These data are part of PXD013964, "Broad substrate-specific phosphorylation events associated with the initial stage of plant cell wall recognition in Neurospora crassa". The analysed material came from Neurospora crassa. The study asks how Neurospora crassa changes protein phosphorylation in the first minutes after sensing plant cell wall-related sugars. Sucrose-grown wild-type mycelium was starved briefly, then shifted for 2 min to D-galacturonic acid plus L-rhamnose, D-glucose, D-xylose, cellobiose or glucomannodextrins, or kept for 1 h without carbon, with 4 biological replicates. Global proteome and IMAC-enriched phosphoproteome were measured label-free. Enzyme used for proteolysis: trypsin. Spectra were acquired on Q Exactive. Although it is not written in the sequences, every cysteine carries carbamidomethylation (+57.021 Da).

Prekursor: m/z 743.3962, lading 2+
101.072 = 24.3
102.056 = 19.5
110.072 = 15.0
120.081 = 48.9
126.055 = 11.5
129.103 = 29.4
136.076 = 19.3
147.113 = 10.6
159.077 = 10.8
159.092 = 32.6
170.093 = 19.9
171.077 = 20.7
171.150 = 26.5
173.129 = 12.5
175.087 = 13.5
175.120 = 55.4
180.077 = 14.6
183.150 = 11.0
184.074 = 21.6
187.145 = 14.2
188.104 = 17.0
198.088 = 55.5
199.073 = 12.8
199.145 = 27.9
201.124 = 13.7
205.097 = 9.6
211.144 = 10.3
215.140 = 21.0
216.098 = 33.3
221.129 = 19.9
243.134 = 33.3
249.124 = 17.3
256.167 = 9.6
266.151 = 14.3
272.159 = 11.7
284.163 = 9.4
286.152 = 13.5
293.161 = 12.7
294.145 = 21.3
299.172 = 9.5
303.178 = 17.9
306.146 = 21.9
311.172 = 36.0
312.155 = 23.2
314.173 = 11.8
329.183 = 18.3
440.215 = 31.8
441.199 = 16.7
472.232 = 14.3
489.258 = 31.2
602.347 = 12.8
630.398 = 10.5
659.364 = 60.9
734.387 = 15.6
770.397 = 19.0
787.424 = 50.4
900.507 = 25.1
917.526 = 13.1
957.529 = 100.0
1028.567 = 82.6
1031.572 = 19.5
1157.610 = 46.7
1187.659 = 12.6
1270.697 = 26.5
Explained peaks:
y1: 175.120
y2: 303.178
y3: 489.258
y4: 602.347
y5: 659.364
y6: 787.424
y7: 900.507
y8: 957.529
y9: 1028.567
y10: 1157.610
y11: 1270.697
b2: 216.098
b3: 329.183
y2-17: 286.152
y3-17: 472.232
y6-17: 770.397
b2-18: 198.088
b2-17: 199.073
b3-18: 311.172
b3-17: 312.155
b4-18: 440.215
b4-17: 441.199
a1: 101.072
a2: 188.104
parent-18(2+): 734.387
int SL-28: 173.129
int SL: 201.124
int LE-28: 215.140
int LE: 243.134
int GLQ: 299.172
int LEA: 314.173
immonium E: 102.056
immonium W: 159.092
Rank 1: QSLEAGLQGLWQR
How sure: almost certain, 99%
Runners-up: none
Calculated monoisotopic mass: 1484.7736 Da; Backbone bonds with an ion: 11 of 12; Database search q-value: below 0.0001; From protein: Small ribosomal subunit protein mS26 (pet123, Q7SHR9); Location: 133-145; Protein's organism: Neurospora crassa; Measured neutral mass: 1484.778 Da